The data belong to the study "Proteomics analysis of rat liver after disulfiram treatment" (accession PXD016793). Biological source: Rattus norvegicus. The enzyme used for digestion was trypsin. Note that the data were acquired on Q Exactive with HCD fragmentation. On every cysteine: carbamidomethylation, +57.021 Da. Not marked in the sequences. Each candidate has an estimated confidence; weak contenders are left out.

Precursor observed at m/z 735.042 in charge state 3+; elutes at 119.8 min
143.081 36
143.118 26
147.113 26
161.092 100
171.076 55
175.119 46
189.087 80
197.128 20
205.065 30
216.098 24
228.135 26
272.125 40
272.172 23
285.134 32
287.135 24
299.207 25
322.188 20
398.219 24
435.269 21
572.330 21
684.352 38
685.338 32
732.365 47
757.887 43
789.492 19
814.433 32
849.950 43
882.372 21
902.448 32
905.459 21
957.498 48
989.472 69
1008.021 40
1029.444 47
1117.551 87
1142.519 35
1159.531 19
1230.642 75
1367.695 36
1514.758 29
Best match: TSTSQAIFHLQSGICHLFR (confidence 0.99)
PTMs: only the fixed ones
Matched intensity: 68%
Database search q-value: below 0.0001
Protein: Aspartate--tRNA ligase, cytoplasmic (Dars1, P15178)
Location: 189-207
Organism: Rattus norvegicus
Measured neutral mass: 2202.104 Da
Residues whose order the peaks leave open: T1-S2, S4-Q5, Q11-I14
Identified fragments:
175.12	y1 +R
322.19	y2 +F
435.27	y3 +L
572.33	y4 +H
732.37	y5 +C
1117.55	y9
1230.64	y10 +L
1367.70	y11 +H
684.35	y11(2+)
1514.76	y12 +F
757.89	y12(2+)
814.43	y13(2+) +I
849.95	y14(2+) +A
957.50	y16(2+) +SQ
1008.02	y17(2+) +T
189.09	b2 +TS
905.46	y15-NH3(2+)
171.08	b2-H2O
272.13	b3-H2O
161.09	a2
216.10	SQ internal
285.13	FH internal
287.14	SQA internal
398.22	IFH internal